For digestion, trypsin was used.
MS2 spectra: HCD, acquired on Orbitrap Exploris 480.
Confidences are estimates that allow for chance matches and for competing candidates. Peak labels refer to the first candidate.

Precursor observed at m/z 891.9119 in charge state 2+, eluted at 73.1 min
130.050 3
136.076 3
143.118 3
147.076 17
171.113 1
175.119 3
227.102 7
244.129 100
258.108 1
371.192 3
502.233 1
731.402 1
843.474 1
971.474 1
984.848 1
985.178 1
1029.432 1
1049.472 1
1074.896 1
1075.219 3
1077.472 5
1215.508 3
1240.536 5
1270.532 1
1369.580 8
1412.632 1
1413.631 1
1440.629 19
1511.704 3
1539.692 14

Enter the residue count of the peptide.
It has 15 residues.

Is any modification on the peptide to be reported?
No, none.

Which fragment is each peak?
y(1) +Q = 147.076, y(2) +P = 244.129, b(2) +AV = 171.113, b(9) = 1077.472, b(10) +Y = 1240.536, b(11) +E = 1369.580, b(12) +A = 1440.629, b(13) +V = 1539.692, y(1)-NH3 = 130.050, y(2)-NH3 = 227.102, a(2) = 143.118, a(12) = 1412.632, a(13) = 1511.704, Imm-Y = 136.076, a(12) isotope = 1413.631

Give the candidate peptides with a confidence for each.
AVFTMQFDHYEAVPQ (0.99)

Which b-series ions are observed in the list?
b2, b9, b10, b11, b12 and b13.

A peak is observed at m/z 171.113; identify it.
The identity of the m/z 171.113 peak is b(2): the first 2 residues (AV), charge 1+.

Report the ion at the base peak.
m/z 244.129 is y(2): the last 2 residues (PQ), charge 1+.

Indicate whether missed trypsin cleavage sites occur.
No.